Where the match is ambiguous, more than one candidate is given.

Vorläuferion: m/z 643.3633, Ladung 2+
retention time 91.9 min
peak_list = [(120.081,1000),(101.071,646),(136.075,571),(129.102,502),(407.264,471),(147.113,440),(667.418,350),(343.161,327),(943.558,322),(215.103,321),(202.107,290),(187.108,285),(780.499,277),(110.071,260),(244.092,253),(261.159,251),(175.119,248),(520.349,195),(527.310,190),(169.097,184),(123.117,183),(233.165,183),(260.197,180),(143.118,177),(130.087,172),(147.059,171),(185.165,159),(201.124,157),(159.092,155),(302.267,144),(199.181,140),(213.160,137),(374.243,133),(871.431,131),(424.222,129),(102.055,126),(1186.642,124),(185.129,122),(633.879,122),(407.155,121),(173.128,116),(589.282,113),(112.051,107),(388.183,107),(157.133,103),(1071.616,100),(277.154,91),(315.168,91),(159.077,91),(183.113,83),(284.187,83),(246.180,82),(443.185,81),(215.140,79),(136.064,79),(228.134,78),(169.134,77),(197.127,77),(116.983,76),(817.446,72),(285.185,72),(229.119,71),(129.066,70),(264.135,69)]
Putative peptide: VDQYLFIFLK
Conf.: 99%
Also possible: none
Chemical formula: C65H96N12O15 | Theoretical neutral mass: 1284.7118 Da | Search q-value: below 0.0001 | Protein match: Autophagy-related protein3 (Esi_0162_0040, D7FLZ2) | Location: 384-393 | Species: Ectocarpus siliculosus
Peaks accounted for: F immonium 120.081 | Q immonium 101.071 | Y immonium 136.075 | y1-H2O 129.102 | y3 407.264 | y1 147.113 | y5 667.418 | b3 343.161 | y7 943.558 | b2 215.103 | a2 187.108 | y6 780.499 | internal DQ 244.092 | internal LF 261.159 | y4 520.349 | internal LF-CO 233.165 | y2 260.197 | y1-NH3 130.087 | internal LFI 374.243 | internal YLF 424.222 | y9 1186.642 | internal DQY 407.155 | y8 1071.616 | internal YL 277.154 | a3 315.168

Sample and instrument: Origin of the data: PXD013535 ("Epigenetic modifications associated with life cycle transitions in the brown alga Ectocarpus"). The sample comes from Ectocarpus siliculosus. Recorded for this sample: strain: Ec32; material: histones from isolated nuclei; extract: acid-extracted histones, SDS-PAGE gel band, protease digest. Digest: trypsin. The spectra come from Q Exactive HF-X, and fragmentation was by HCD.